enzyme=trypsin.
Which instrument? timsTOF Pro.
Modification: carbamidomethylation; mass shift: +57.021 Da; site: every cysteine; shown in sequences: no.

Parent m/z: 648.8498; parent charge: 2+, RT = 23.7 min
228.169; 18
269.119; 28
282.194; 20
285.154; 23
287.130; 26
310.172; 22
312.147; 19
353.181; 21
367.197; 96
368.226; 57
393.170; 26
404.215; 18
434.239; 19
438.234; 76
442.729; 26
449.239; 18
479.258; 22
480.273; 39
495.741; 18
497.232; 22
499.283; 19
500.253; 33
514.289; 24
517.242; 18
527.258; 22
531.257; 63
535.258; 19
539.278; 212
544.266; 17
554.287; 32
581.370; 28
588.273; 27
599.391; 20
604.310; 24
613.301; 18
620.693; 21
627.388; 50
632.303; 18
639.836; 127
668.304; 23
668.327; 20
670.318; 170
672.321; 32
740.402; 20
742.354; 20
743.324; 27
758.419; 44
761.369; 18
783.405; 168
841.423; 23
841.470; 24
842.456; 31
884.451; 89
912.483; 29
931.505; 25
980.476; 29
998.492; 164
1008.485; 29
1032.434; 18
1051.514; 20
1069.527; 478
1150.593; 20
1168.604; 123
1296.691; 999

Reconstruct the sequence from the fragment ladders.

With a charge of 2+, the precursor at m/z 648.8498 amounts to 1295.685 Da as a neutral molecule.

y ions: C-terminus first, starting mass water plus a proton (19.018):
y2 310.172: +291.154 = possibly K + Y (order not shown)
y3 367.197: +57.025 = G
y4 438.234: +71.037 = A
y5 539.278: +101.044 = T
y6 670.318: +131.040 = M
y7 783.405: +113.087 = L/I
y8 884.451: +101.046 = T
y9 998.492: +114.041 = N
y10 1069.527: +71.035 = A
y11 1168.604: +99.077 = V
From the last y ion up to MH+: 128.09 = K

The b series goes from the N-terminus, and its starting value is a proton (1.007):
b2 228.169: +227.162 = possibly K + V (order not shown)
b? 514.289: +286.120 = a gap that this step does not resolve
b? 627.388: +113.099 = L/I
b? 758.419: +131.031 = M
b? 1150.593: +392.174 = a gap that this step does not resolve
From the final b ion to the whole peptide (MH+ minus water): 128.09 = K

b 1150.593 plus y 310.172 differs from the neutral mass plus two protons by 163.07 = Y

The match is KVANTLMTAGYK (calculated mass 1295.691 Da). Telling L from I takes more than these masses.

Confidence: high
Fragment ions: 310.172 = y2 | 367.197 = y3 | 438.234 = y4 | 539.278 = y5 | 670.318 = y6 | 783.405 = y7 | 884.451 = y8 | 442.729 = y8²⁺ | 998.492 = y9 | 1069.527 = y10 | 1168.604 = y11 | 228.169 = b2 | 514.289 = b5 | 627.388 = b6 | 758.419 = b7 | 1150.593 = b11 | 980.476 = y9-H2O | 1051.514 = y10-H2O | 740.402 = b7-H2O | 841.470 = b8-H2O | 912.483 = b9-H2O | 639.836 = precursor-H2O²⁺ | 1296.691 = precursor | 285.154 = internal VAN